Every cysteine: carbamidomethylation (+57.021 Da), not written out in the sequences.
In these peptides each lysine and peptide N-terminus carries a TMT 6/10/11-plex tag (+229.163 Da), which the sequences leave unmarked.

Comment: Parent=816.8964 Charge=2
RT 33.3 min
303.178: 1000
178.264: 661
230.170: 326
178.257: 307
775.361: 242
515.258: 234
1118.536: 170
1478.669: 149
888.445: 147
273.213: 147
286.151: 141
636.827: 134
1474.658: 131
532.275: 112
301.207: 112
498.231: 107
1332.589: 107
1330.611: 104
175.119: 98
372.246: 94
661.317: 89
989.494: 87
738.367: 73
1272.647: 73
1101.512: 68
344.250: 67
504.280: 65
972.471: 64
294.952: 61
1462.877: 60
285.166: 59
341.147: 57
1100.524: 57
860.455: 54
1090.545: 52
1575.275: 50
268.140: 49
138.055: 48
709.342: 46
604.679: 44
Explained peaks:
| m/z | ion |
|---|---|
| 175.119 | y1 +R |
| 303.178 | y2 +Q |
| 515.258 | y4 +PD |
| 972.471 | y8 |
| 1101.512 | y9 +E |
| 1332.589 | y11 +AC |
| 301.207 | b1 +A |
| 372.246 | b2 +A |
| 532.275 | b3 +C |
| 661.317 | b4 +E |
| 775.361 | b5 +N |
| 888.445 | b6 +L |
| 989.494 | b7 +T |
| 1118.536 | b8 +E |
| 1330.611 | b10 +PD |
| 285.166 | y2-18 |
| 286.151 | y2-17 |
| 498.231 | y4-17 |
| 1100.524 | b8-18 |
| 273.213 | a1 |
| 344.250 | a2 |
| 504.280 | a3 |
| 860.455 | a6 |
| 1090.545 | a8 |
| 341.147 | internal PDQ |
| 230.170 | cleaved tag |
Plausible peptides:
#1 AACENLTEPDQR: 0.99
Mods: only the fixed ones | Chemical formula: C63[13C]4H110N19[15N]O25S | Mass error: +0.4 ppm | Share of listed intensity explained: 67% | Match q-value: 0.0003 | Observed mass: 1631.778 Da

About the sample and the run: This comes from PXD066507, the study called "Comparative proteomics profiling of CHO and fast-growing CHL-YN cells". Sample origin: Cricetulus griseus. Conditions of this sample: tmt channels: CHO-K1-IgG cells, CHL-YN-IgG cells, lung tissue (triplicates); fraction: 23. The digest was prepared with trypsin. Mass spectrometer Orbitrap Fusion Lumos, fragmentation HCD.